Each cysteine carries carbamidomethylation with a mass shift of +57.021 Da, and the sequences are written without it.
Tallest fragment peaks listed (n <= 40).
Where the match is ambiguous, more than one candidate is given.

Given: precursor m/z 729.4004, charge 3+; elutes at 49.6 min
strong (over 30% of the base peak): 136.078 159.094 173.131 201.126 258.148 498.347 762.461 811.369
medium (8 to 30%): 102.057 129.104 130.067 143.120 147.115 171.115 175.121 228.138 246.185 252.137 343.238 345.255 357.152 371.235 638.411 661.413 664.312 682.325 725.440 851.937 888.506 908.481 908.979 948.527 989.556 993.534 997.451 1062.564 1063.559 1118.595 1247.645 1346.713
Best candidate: SLGLLNNQVEETYSGHVVVK
P(correct): 99%
Modifications: none
Formula: C96H156N26O32
Intensity explained: 61%
Order taken from the database: S1-L2, N6-Q8, G15-V17
Identified fragments:
147.12 → y1
246.19 → y2
345.26 → y3
173.13 → y3^2
638.41 → y6
725.44 → y7
888.51 → y8
989.56 → y9
1118.60 → y10
1247.65 → y11
1346.71 → y12
851.94 → y15^2
908.48 → y16^2
993.53 → y18^2
201.13 → b2
258.15 → b3
371.24 → b4
129.10 → y1-H2O
343.24 → a4
143.12 → internal LG-CO
171.12 → internal LG
228.14 → internal LN
102.06 → E immonium
136.08 → Y immonium
908.98 → y16^2+i

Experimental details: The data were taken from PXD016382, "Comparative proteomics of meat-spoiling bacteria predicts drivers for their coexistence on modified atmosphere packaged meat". Sample details: material: bacterial cells; medium: meat simulation medium; time: exponential growth phase. Proteins were cut into peptides with trypsin. Instrument = Q Exactive HF-X; fragmentation = HCD.